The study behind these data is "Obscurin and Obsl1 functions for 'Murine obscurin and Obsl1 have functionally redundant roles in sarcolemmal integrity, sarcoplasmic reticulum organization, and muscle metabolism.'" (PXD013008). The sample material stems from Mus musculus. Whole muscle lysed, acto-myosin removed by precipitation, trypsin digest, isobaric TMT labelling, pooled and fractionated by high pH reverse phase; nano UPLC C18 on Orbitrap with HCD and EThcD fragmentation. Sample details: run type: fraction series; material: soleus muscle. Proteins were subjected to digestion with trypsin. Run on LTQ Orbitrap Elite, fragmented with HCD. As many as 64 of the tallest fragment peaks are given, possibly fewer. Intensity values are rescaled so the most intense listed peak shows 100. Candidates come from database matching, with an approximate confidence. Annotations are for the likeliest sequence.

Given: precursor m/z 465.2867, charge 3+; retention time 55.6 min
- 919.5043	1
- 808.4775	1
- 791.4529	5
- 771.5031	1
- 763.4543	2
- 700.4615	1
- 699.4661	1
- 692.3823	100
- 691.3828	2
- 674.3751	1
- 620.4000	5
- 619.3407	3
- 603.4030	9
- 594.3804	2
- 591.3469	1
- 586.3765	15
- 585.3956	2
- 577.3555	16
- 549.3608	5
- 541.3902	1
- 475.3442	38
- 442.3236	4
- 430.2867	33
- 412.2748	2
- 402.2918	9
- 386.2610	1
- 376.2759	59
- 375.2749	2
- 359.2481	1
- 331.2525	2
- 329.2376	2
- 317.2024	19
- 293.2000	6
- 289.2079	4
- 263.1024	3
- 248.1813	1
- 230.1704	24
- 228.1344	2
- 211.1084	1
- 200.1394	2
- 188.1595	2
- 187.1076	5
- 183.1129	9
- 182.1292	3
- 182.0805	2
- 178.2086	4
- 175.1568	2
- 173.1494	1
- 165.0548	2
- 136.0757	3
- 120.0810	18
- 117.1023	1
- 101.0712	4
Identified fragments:
376.2759  y1
475.3442  y2
603.4030  y3
317.2024  b1
430.2867  b2
577.3555  b3
692.3823  b4
791.4529  b5
919.5043  b6
359.2481  y1-NH3
585.3956  y3-H2O
586.3765  y3-NH3
412.2748  b2-H2O
674.3751  b4-H2O
289.2079  a1
402.2918  a2
549.3608  a3
763.4543  a5
200.1394  int(VQ-CO)
228.1344  int(VQ)
263.1024  int(FD)
101.0712  imm. Q
120.0810  imm. F
230.1704  intact tag
Sequence: (tmt)-SLFDVQVK(tmt), 99%
Modifications: a TMT 6/10/11-plex tag on the N-terminus and a TMT 6/10/11-plex tag on K8 | Chemical formula: C59[13C]8H110N12[15N]2O17 | Calculated monoisotopic mass: 1392.8382 Da | Precursor neutral mass: 1392.838 Da | Specificity: one end was not made by the enzyme | Order not shown by the fragments: none